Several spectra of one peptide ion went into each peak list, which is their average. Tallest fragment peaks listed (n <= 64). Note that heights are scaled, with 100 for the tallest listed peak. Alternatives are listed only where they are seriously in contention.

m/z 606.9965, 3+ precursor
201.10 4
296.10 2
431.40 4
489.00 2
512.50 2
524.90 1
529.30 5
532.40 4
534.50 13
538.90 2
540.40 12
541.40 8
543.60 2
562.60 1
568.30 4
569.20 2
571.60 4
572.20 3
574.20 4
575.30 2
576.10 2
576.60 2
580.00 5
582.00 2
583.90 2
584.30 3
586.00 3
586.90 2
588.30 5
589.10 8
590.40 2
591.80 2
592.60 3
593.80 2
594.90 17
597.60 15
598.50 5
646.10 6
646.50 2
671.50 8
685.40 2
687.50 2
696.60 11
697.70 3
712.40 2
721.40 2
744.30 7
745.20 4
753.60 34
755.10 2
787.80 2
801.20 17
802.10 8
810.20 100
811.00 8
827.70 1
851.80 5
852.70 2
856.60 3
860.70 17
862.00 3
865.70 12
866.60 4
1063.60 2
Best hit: VTLNTNLSDAHIFVFK (almost certain)
Formula: C84H131N21O24
Calculated mass: 1817.9676 Da
Matched intensity: 55%
Taxon: Schizosaccharomyces pombe
Peak identities:
201.10  b2
529.30  b5
532.40  y9(2+)
534.50  y14-H2O(3+)
540.40  y4
583.90  b11(2+)
589.10  y10(2+)
646.10  y11(2+)
696.60  y12(2+)
753.60  y13(2+)
801.20  y14-H2O(2+)
810.20  y14(2+)
860.70  y15(2+)
1063.60  y9

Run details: The material is from Schizosaccharomyces pombe. Fragmentation = CID. Fragment tolerance: 0.5 m/z.